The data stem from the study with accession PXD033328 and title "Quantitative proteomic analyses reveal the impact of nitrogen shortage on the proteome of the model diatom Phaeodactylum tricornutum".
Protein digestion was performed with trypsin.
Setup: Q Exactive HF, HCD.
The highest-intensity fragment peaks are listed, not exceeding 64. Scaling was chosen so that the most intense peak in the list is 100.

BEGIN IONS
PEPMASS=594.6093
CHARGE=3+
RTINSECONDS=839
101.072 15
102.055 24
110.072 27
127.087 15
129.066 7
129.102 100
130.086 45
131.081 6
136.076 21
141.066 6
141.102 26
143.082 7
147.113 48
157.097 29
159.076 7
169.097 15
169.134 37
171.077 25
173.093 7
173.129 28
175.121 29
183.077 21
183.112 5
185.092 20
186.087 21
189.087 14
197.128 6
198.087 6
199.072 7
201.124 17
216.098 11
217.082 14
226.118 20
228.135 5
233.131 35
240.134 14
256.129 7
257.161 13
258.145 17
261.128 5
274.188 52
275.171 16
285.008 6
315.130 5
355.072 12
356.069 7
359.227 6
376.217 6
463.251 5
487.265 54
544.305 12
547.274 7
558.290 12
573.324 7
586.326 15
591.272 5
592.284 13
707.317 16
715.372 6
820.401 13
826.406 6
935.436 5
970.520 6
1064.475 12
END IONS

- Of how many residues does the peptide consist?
  Residues: 15.

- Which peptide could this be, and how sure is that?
  M(+15.99)LNTNKEDLDESTQK
How sure: 0.99

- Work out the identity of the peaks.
  m/z 101.072: imm Q
m/z 102.055: imm E
m/z 129.102: y1-H2O
m/z 130.086: y1-NH3
m/z 147.113: y1
m/z 197.128: b2-CH4SO
m/z 233.131: a2
m/z 257.161: y2-H2O
m/z 258.145: y2-NH3
m/z 261.128: b2
m/z 275.171: y2
m/z 376.217: y3
m/z 463.251: y4
m/z 592.284: y5
m/z 707.317: y6
m/z 820.401: y7
m/z 935.436: y8
m/z 1064.475: y9

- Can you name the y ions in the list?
  y1, y2, y3, y4, y5, y6, y7, y8 and y9.

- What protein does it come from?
  NAD(P)-binding domain-containing protein (PHATRDRAFT_47152, B7G2N7), residues 415 to 429.